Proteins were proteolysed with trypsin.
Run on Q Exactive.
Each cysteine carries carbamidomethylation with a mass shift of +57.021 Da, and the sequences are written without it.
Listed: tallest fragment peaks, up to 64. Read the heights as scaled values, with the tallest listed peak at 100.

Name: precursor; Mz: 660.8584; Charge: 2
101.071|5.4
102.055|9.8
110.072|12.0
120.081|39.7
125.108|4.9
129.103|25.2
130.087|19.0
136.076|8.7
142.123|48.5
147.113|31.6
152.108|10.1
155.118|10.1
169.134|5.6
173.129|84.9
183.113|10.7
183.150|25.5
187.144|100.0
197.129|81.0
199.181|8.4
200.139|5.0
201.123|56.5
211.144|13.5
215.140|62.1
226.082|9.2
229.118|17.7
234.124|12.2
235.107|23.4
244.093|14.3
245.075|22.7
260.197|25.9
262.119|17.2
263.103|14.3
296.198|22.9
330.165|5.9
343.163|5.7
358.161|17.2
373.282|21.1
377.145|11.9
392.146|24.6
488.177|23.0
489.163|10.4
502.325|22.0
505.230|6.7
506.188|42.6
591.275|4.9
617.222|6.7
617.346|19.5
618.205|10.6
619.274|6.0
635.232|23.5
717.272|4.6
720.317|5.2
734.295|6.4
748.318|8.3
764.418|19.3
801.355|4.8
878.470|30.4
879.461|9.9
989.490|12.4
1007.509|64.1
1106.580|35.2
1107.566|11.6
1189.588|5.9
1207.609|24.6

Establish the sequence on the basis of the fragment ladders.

For precursor m/z 660.8584 and charge 2+: neutral mass 1319.702 Da.

We read the y series from the C-terminus, starting from water plus a proton (19.018):
y1 147.113: +128.095 = K
y2 260.197: +113.084 = L/I
y3 373.282: +113.085 = L/I
y4 502.325: +129.043 = E
y5 617.346: +115.021 = D
y6 764.418: +147.072 = F
y7 878.470: +114.052 = N
y8 1007.509: +129.039 = E
y9 1106.580: +99.071 = V
y10 1207.609: +101.029 = T
Step from the last y ion to MH+: 113.10 = L/I

Match: ITVENFDEILK, calculated mass 1319.697 Da. The mass differences alone cannot distinguish L from I.

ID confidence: 99%
Fragment assignments: 102.055 -> imm. E, 120.081 -> imm. F, 129.103 -> y1-H2O+, 130.087 -> y1-NH3+, 147.113 -> y1+, 173.129 -> int(TV-CO), 183.113 -> int(TV-H2O), 187.144 -> a2+, 197.129 -> b2-H2O+, 201.123 -> int(TV), 215.140 -> b2+, 226.082 -> int(EN-H2O), 229.118 -> int(VE), 234.124 -> int(NF-CO), 235.107 -> int(FD-CO), 244.093 -> int(EN), 260.197 -> y2+, 262.119 -> int(NF), 263.103 -> int(FD), 296.198 -> b3-H2O+, 330.165 -> int(TVE), 343.163 -> int(VEN), 358.161 -> int(DEI), 373.282 -> y3+, 377.145 -> int(NFD), 392.146 -> int(FDE), 502.325 -> y4+, 505.230 -> int(FDEI), 506.188 -> int(ENFD), 617.346 -> y5+, 764.418 -> y6+, 878.470 -> y7+, 989.490 -> y8-H2O+, 1007.509 -> y8+, 1106.580 -> y9+, 1207.609 -> y10+